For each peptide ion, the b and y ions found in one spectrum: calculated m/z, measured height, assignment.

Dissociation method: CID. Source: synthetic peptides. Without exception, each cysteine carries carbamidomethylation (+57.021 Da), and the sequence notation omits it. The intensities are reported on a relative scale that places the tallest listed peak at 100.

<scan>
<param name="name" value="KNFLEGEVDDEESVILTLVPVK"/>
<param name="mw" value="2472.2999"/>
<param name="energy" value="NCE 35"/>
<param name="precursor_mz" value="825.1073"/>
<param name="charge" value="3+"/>
<x>343.234 442.302 503.298 516.753 555.386 599.376 632.340 638.788 656.434 689.362 703.310 721.411 746.826 769.518 778.924 796.360 852.902 882.602 892.980 909.444 917.473 959.968 981.671 986.012 1016.510 1032.500 1066.044 1068.703 1114.570 1116.088 1147.527 1164.104 1276.569 1405.612</x>
<height>23 51 1 1 11 1 2 3 18 3 3 12 3 16 3 21 12 15 1 21 2 13 1 3 78 9 100 4 4 5 1 8 1 1</height>
<ann>"y3" "y4" "b4" "b9^2" "y5" "y11^2" "b5" "b11^2" "y6" "b6" "b12^2" "y13^2" "b13^2" "y7" "y14^2" "b14^2" "b15^2" "y8" "y16^2" "b16^2" "b8" "b17^2" "y9" "y18^2" "b18^2" "b9" "b19^2" "y10" "b20^2" "y20^2" "b10" "b21^2" "b11" "b12"</ann>
</scan>

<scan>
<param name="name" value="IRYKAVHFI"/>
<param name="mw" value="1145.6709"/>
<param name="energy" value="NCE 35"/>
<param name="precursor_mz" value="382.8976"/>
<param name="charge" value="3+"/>
<x>132.102 135.600 258.152 270.192 279.170 281.179 293.671 316.698 357.719 366.232 416.229 433.256 434.761 439.250 508.295 515.298 517.301 561.351 586.335 632.388</x>
<height>5 1 1 8 21 5 10 5 2 4 4 2 100 2 67 4 95 8 6 1</height>
<ann>"y1" "b2^2" "y4^2" "b2" "y2" "b4^2" "y5^2" "b5^2" "y6^2" "b6^2" "y3" "b3" "b7^2" "y7^2" "b8^2" "y4" "y8^2" "b4" "y5" "b5"</ann>
</scan>

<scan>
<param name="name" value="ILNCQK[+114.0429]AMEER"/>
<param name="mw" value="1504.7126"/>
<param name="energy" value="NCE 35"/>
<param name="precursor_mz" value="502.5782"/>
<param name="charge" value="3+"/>
<x>175.119 227.175 282.626 304.162 341.218 433.204 436.226 439.213 471.745 537.265 564.245 583.258 601.786 629.308 635.282 640.280 696.822</x>
<height>1 8 1 5 2 9 3 8 4 2 18 6 2 5 17 100 16</height>
<ann>"y1" "b2" "y4^2" "y2" "b3" "y3" "b6^2" "y6^2" "b7^2" "b8^2" "y4" "y8^2" "b9^2" "b5" "y5" "y9^2" "y10^2"</ann>
</scan>

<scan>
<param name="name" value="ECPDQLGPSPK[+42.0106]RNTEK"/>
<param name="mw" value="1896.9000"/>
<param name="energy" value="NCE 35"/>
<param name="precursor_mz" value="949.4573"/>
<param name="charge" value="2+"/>
<x>290.081 377.203 491.246 501.272 502.160 578.309 630.219 634.852 647.347 698.881 743.303 756.394 761.359 800.324 804.921 811.883 876.404 884.936 897.377 914.505 984.409 1001.537 1081.462 1098.590 1155.612 1251.567 1268.696 1396.754 1407.669 1511.781 1521.711 1608.834 1622.759 1751.802</x>
<height>1 2 2 7 3 5 1 4 9 92 14 2 7 4 100 3 22 85 8 28 5 5 8 26 88 8 14 16 5 2 5 11 2 2</height>
<ann>"b2" "y3" "y4" "y8^2" "b4" "y10^2" "b5" "y11^2" "y5" "y12^2" "b6" "y13^2" "b13^2" "b7" "y14^2" "b14^2" "b15^2" "y15^2" "b8" "y7" "b9" "y8" "b10" "y9" "y10" "b11" "y11" "y12" "b12" "y13" "b13" "y14" "b14" "b15"</ann>
</scan>

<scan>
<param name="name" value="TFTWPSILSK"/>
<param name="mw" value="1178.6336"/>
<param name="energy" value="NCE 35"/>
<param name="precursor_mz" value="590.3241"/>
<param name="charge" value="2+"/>
<x>234.145 249.123 347.229 350.171 466.266 536.250 539.800 547.345 633.303 644.398 830.477 833.419 931.525 946.503 1033.535</x>
<height>2 24 3 9 19 15 3 2 2 70 28 3 100 2 1</height>
<ann>"y2" "b2" "y3" "b3" "y8^2" "b4" "y9^2" "y5" "b5" "y6" "y7" "b7" "y8" "b8" "b9"</ann>
</scan>

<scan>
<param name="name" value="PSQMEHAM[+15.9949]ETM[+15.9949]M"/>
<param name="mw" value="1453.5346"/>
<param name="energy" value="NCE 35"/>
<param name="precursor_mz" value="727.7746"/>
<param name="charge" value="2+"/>
<x>297.094 313.151 391.169 398.141 441.661 444.191 464.686 527.184 529.208 571.703 573.234 579.731 635.732 653.249 674.219 679.248 710.293 745.257 781.330 882.315 928.365 1011.358 1057.408 1142.399 1158.455 1270.457 1305.491 1357.489</x>
<height>21 11 1 20 1 7 3 4 3 9 18 31 21 100 22 3 72 10 24 25 29 12 35 8 26 3 1 2</height>
<ann>"y2" "b3" "b7^2" "y3" "y7^2" "b4" "b8^2" "y4" "b9^2" "y9^2" "b5" "b10^2" "y10^2" "b11^2" "y5" "y11^2" "b6" "y6" "b7" "y7" "b8" "y8" "b9" "y9" "b10" "y10" "b11" "y11"</ann>
</scan>

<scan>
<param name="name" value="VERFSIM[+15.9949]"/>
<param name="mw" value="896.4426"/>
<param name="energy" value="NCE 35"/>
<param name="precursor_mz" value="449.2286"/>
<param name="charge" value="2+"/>
<x>166.053 229.118 279.137 366.169 366.706 385.219 399.694 513.238 532.288 619.320 669.339 732.404 798.381</x>
<height>43 9 14 3 2 10 1 7 7 14 24 100 5</height>
<ann>"y1" "b2" "y2" "y3" "b6^2" "b3" "y6^2" "y4" "b4" "b5" "y5" "b6" "y6"</ann>
</scan>

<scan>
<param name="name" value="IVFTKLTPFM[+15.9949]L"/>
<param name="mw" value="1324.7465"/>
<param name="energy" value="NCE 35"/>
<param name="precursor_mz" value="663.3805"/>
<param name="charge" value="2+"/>
<x>213.160 279.137 295.189 360.228 426.206 461.276 483.770 523.258 524.315 557.304 589.371 597.833 606.839 624.306 702.455 737.390 803.503 865.485 900.555 966.533 1047.624 1113.601</x>
<height>4 5 1 1 2 4 1 100 29 24 15 16 7 23 19 7 96 6 1 7 4 35</height>
<ann>"b2" "y2" "b5^2" "b3" "y3" "b4" "y8^2" "y4" "b9^2" "y9^2" "b5" "b10^2" "y10^2" "y5" "b6" "y6" "b7" "y7" "b8" "y8" "b9" "y9"</ann>
</scan>

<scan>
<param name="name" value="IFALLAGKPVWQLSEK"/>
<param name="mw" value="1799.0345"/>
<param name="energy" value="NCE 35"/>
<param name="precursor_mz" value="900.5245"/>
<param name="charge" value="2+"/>
<x>261.160 332.197 407.763 445.281 456.289 476.271 558.365 586.327 604.330 621.846 629.402 662.892 678.388 686.424 719.434 734.930 770.448 790.409 814.519 827.472 843.983 889.478 911.571 986.531 1114.625 1171.647 1196.719 1242.684 1355.768 1468.852 1539.889 1653.936</x>
<height>3 17 1 17 1 2 7 6 7 7 10 3 12 7 2 15 24 3 7 5 12 1 1 2 55 100 6 69 26 3 3 2</height>
<ann>"b2" "b3" "b8^2" "b4" "b9^2" "y4" "b5" "y10^2" "y5" "y11^2" "b6" "b12^2" "y12^2" "b7" "b13^2" "y13^2" "y14^2" "y6" "b8" "b15^2" "y15^2" "y7" "b9" "y8" "y9" "y10" "b11" "y11" "y12" "y13" "y14" "b15"</ann>
</scan>

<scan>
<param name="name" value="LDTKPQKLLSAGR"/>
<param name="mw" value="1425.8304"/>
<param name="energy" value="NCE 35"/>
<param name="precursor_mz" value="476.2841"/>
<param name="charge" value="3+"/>
<x>175.119 229.118 232.140 252.150 303.178 308.692 330.166 372.740 390.210 406.237 436.769 458.261 462.779 485.296 503.294 519.321 549.343 555.314 562.837 598.356 599.867 616.378 626.867 657.380 683.372 744.473 811.467 924.551 969.584</x>
<height>2 19 3 2 11 4 4 6 83 7 6 6 23 80 80 21 22 3 3 8 100 37 3 69 4 5 16 2 3</height>
<ann>"y1" "b2" "y2" "y5^2" "y3" "y6^2" "b3" "y7^2" "y4" "b7^2" "y8^2" "b4" "b8^2" "y9^2" "y5" "b9^2" "y10^2" "b5" "b10^2" "b11^2" "y11^2" "y6" "b12^2" "y12^2" "b6" "y7" "b7" "b8" "y9"</ann>
</scan>

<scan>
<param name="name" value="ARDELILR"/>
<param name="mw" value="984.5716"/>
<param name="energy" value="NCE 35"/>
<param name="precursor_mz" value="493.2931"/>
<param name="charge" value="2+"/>
<x>175.119 228.146 288.203 293.153 343.172 349.695 379.724 401.287 406.237 457.775 472.215 514.371 585.299 643.414 698.383 758.441 811.467</x>
<height>55 23 21 3 46 2 1 27 3 13 51 73 31 64 100 100 90</height>
<ann>"y1" "b2" "y2" "b5^2" "b3" "b6^2" "y6^2" "y3" "b7^2" "y7^2" "b4" "y4" "b5" "y5" "b6" "y6" "b7"</ann>
</scan>

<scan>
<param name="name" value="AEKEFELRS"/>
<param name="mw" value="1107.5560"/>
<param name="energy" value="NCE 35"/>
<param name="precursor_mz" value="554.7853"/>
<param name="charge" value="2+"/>
<x>201.087 252.642 262.151 329.182 375.235 390.698 424.213 454.745 458.225 502.264 504.278 519.267 605.293 651.346 734.336 780.389 847.420 908.484</x>
<height>4 2 7 7 32 2 4 100 26 42 16 9 4 55 17 65 3 14</height>
<ann>"b2" "y4^2" "y2" "b3" "y3" "y6^2" "b7^2" "y7^2" "b4" "b8^2" "y4" "y8^2" "b5" "y5" "b6" "y6" "b7" "y7"</ann>
</scan>